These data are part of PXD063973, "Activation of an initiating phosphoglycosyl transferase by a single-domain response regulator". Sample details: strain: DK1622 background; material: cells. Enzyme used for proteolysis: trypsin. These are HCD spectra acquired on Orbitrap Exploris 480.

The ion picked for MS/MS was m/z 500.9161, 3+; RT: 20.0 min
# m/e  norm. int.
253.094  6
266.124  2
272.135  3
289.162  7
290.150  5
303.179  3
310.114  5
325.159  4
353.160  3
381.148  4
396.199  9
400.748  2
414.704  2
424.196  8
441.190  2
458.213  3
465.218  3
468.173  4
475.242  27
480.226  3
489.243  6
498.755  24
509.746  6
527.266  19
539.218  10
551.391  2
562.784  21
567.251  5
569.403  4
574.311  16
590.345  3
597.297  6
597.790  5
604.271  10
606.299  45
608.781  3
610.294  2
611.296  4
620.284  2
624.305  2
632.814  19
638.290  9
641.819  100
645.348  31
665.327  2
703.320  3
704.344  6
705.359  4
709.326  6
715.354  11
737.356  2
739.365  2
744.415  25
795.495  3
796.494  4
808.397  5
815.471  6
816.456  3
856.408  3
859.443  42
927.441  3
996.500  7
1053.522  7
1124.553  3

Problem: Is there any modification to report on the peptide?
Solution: Modifications to report: none.

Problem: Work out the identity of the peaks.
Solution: 289.162 = y(2) +NR | 475.242 = y(3) +W | 574.311 = y(4) +V | 645.348 = y(5) +A | 744.415 = y(6) +V | 859.443 = y(7) +D | 996.500 = y(8) +H | 498.755 = y(8) 2+ | 1053.522 = y(9) +G | 527.266 = y(9) 2+ | 1124.553 = y(10) +A | 562.784 = y(10) 2+ | 606.299 = y(11) 2+ +S | 641.819 = y(12) 2+ +A | 715.354 = y(13) 2+ +F | 290.150 = b(3) +AFA | 927.441 = b(10) | 458.213 = y(3)-NH3 | 597.297 = y(11)-H2O 2+ | 632.814 = y(12)-H2O 2+ | 597.790 = b(12)-H2O 2+ | 253.094 = HD internal | 266.124 = AGH internal | 310.114 = GHD internal | 353.160 = SAGH internal

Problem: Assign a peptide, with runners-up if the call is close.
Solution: AFASAGHDVAVWNR
Match probability: 99%
Runners-up: none